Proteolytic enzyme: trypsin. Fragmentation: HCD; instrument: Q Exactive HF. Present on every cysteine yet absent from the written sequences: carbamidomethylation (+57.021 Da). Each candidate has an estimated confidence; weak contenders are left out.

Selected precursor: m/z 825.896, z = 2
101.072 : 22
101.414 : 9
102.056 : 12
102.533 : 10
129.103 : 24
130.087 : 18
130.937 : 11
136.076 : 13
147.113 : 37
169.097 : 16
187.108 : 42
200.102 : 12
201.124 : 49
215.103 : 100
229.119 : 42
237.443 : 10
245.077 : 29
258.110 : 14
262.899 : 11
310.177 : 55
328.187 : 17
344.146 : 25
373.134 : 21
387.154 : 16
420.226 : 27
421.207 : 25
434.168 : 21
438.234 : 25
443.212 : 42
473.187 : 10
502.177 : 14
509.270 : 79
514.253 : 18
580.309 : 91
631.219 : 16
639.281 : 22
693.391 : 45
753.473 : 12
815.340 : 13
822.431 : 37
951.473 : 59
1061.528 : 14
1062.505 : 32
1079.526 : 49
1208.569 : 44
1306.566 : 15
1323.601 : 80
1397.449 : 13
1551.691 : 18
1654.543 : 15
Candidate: VDIDEQEELAAQYK, 0.99
Modifications: none
Elemental formula: C71H111N17O28
Theoretical neutral mass: 1649.7784 Da
Intensity explained: 85%
Neutral mass: 1649.777 Da
Assignments: {"Q immonium": 101.072, "E immonium": 102.056, "y(1)-H2O": 129.103, "y(1)-NH3": 130.087, "Y immonium": 136.076, "y(1)": 147.113, "a(2)": 187.108, "int. AQ": 200.102, "int. DI-CO": 201.124, "b(2)": 215.103, "int. DI": 229.119, "int. DE": 245.077, "int. EQ": 258.110, "y(2)": 310.177, "b(3)": 328.187, "int. DID": 344.146, "int. DEQ": 373.134, "y(3)-H2O": 420.226, "y(3)-NH3": 421.207, "y(3)": 438.234, "b(4)": 443.212, "int. DIDE": 473.187, "int. DEQE": 502.177, "y(4)": 509.270, "y(5)": 580.309, "y(6)": 693.391, "y(7)": 822.431, "y(8)": 951.473, "y(9)-H2O": 1061.528, "y(9)-NH3": 1062.505, "y(9)": 1079.526, "y(10)": 1208.569, "y(11)-NH3": 1306.566, "y(11)": 1323.601, "y(13)": 1551.691}